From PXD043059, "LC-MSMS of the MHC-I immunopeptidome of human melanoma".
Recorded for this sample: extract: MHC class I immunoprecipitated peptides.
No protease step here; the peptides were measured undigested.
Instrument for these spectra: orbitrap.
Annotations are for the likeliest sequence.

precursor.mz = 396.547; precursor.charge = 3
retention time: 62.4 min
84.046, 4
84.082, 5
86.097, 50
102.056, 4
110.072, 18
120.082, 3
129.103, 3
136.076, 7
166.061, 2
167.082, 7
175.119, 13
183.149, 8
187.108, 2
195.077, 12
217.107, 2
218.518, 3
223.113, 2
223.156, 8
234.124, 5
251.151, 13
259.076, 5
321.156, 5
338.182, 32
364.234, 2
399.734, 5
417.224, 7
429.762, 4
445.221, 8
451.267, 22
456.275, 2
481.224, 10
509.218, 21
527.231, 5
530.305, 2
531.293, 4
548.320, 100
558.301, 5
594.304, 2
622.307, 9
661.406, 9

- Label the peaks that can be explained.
  84.046 [immonium E-H2O] | 86.097 [immonium L/I] | 102.056 [a1] | 110.072 [immonium H] | 136.076 [immonium Y] | 175.119 [y1] | 223.156 [internal IH-CO] | 251.151 [internal IH] | 259.076 [b2-H2O] | 321.156 [y2-NH3] | 338.182 [y2] | 364.234 [internal IHL] | 399.734 [y6++] | 451.267 [y3] | 456.275 [y7++] | 509.218 [b4-H2O] | 527.231 [b4] | 531.293 [y4-NH3] | 548.320 [y4] | 622.307 [b5-H2O] | 661.406 [y5]

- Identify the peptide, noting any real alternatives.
  EM[Oxidation]IHLPIYR
Confidence: very strong

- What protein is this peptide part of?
  E3 ubiquitin-protein ligase MARCHF6 (MARCHF6, O60337), residues 467 to 475.

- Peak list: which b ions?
  b4.

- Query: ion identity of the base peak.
  The m/z 548.320 peak is y4, meaning the last 4 residues (PIYR), charge 1+.

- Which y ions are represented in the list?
  y1, y2, y3, y4, y5, y6 and y7.